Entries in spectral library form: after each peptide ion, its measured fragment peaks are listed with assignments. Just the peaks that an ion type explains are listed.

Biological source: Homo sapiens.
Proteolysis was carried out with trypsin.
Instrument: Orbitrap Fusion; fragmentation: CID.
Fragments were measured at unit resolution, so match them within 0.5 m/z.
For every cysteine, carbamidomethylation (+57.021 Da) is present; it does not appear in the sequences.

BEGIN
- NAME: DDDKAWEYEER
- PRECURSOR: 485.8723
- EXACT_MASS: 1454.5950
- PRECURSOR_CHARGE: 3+
Product m/z | RelativeIntensity | assignment
---: | ---: | ---:
304.2 | 0.31 | y_2
433.2 | 0.55 | y_3
545.2 | 0.24 | b_5
596.3 | 1.00 | y_4
597.4 | 0.38 | y_4 13C
613.5 | 0.46 | y_9(2+)
671.2 | 0.25 | y_10(2+)
725.4 | 0.29 | y_5
731.3 | 0.29 | b_6
860.4 | 0.24 | b_7
982.5 | 0.40 | y_7
END
Confidence in the match: near certain, 99%

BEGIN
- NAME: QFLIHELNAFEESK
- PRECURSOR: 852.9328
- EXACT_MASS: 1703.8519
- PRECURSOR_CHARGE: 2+
Product m/z | RelativeIntensity | assignment
---: | ---: | ---:
248.2 | 0.17 | a_2
389.3 | 0.46 | b_3
390.2 | 0.14 | b_3 13C
492.3 | 0.15 | y_4
502.4 | 0.14 | b_4
602.5 | 0.58 | y_10(2+)
710.3 | 0.21 | y_6
715.6 | 0.31 | y_12(2+)
937.5 | 0.32 | y_8
938.6 | 0.25 | y_8 13C
995.6 | 0.13 | b_8
1203.6 | 1.00 | y_10
1316.7 | 0.31 | y_11
1317.7 | 0.25 | y_11 13C
END
Confidence in the match: near certain, 99%